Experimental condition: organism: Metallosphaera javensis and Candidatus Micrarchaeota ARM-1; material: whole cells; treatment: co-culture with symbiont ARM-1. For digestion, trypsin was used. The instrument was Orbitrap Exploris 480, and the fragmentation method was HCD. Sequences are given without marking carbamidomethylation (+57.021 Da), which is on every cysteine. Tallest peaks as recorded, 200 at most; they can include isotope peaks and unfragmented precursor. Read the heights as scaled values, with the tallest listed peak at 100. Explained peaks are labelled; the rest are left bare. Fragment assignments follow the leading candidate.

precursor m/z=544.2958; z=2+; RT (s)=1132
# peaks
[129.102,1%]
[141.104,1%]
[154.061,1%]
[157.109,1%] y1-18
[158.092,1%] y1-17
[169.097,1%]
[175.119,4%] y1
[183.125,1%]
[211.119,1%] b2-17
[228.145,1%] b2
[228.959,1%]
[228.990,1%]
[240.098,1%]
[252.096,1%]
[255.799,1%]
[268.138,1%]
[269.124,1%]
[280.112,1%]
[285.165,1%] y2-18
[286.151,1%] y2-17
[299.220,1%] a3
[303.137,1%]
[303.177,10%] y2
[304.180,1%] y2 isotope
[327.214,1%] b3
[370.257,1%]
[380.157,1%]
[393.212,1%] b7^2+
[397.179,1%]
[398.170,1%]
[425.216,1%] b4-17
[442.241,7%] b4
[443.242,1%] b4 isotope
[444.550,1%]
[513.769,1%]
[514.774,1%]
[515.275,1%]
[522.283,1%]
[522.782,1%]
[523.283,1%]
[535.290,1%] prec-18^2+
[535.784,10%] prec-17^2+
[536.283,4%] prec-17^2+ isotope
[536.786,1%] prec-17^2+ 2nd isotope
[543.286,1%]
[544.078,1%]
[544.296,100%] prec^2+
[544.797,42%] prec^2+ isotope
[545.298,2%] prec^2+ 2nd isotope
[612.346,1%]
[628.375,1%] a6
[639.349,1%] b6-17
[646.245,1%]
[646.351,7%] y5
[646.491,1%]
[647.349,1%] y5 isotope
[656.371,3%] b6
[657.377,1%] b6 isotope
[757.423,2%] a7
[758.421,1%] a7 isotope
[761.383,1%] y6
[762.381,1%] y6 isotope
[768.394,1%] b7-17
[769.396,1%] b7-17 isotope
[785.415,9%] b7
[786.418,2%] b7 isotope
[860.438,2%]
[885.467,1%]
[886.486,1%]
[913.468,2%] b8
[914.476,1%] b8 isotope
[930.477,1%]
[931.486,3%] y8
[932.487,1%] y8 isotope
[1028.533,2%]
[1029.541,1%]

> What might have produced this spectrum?
RAVDTLEQR (99%)

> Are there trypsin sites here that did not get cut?
1 missed: after R1.

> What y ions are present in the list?
y1, y2, y5, y6 and y8.